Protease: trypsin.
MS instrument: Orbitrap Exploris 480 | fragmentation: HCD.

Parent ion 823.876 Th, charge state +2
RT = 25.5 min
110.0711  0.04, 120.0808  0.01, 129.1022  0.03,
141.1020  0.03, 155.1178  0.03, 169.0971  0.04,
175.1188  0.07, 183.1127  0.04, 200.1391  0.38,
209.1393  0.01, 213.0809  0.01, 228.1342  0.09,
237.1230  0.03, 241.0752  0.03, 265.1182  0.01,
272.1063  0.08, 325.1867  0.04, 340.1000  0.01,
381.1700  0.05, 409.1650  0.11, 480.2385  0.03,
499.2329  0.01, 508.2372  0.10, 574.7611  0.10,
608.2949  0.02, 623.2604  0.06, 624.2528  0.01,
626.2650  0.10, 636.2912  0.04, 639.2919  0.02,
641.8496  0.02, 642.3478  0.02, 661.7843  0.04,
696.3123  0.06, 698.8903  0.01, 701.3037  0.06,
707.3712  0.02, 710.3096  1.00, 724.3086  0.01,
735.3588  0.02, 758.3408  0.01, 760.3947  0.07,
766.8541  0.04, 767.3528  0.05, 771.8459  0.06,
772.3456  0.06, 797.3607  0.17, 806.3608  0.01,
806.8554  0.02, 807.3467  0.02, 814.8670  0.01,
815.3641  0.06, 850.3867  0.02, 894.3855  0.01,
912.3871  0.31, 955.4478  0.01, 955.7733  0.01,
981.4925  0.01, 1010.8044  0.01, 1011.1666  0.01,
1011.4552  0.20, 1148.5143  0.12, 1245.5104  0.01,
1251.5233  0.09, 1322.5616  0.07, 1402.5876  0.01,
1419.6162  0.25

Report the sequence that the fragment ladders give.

Neutral mass 1645.737 Da (precursor m/z 823.876, 2+).

Start at 19.018 (water plus a proton) and follow the y series from the C-terminus:
y1 175.1188: +156.1010 = R
y ion 639.2919: +464.1731 = a gap of unknown composition
y ion 696.3123: +57.0204 = G
y ion 797.3607: +101.0484 = T
y ion 912.3871: +115.0264 = D
y ion 1011.4552: +99.0681 = V
y ion 1148.5143: +137.0591 = H
y ion 1251.5233: +103.0090 = C
y ion 1322.5616: +71.0383 = A
y ion 1419.6162: +97.0546 = P
Spacing between the final y ion and MH+: 227.13 = a gap that may be A + R, or L/I + N, or Q + V (this step gives no order)

Series: b; read from: N-terminus; start: a proton (1.007):
b2 228.1342: +227.1269 = a gap that may be A + R, or L/I + N, or Q + V (this step gives no order)
b3 325.1867: +97.0525 = P
b5 499.2329: +174.0462 = a gap that may be A + C, or S + S (this step gives no order)
b6 636.2912: +137.0583 = H
b7 735.3588: +99.0676 = V
b8 850.3867: +115.0279 = D

So far the sequence reads [gap 227.1269]PACHVDTG[gap 464.1731]R, with masses in place of the unread parts.

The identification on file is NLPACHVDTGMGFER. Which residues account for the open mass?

Gap 227.1269 -> NL (227.127)
Gap 464.1731 -> MGFE (464.173)
Peptide mass: 1645.734 Da (calculated).

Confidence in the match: 99%
Marked peaks:
110.0711 → H immonium
120.0808 → F immonium
141.1020 → internal-PA-CO
169.0971 → internal-PA
175.1188 → y(1)
200.1391 → a(2)
213.0809 → internal-CH-CO
228.1342 → b(2)
241.0752 → internal-CH
272.1063 → internal-PAC
325.1867 → b(3)
409.1650 → internal-PACH
499.2329 → b(5)
508.2372 → internal-PACHV
574.7611 → y(10)²⁺
608.2949 → a(6)
623.2604 → internal-PACHVD
626.2650 → y(11)²⁺
636.2912 → b(6)
639.2919 → y(5)
661.7843 → y(12)²⁺
696.3123 → y(6)
701.3037 → y(13)-H2O²⁺
710.3096 → y(13)²⁺
735.3588 → b(7)
758.3408 → y(14)-NH3²⁺
766.8541 → y(14)²⁺
767.3528 → y(14)²⁺ 13C
797.3607 → y(7)
814.8670 → parent-H2O²⁺
815.3641 → parent-NH3²⁺
850.3867 → b(8)
912.3871 → y(8)
1011.4552 → y(9)
1148.5143 → y(10)
1251.5233 → y(11)
1322.5616 → y(12)
1402.5876 → y(13)-NH3
1419.6162 → y(13)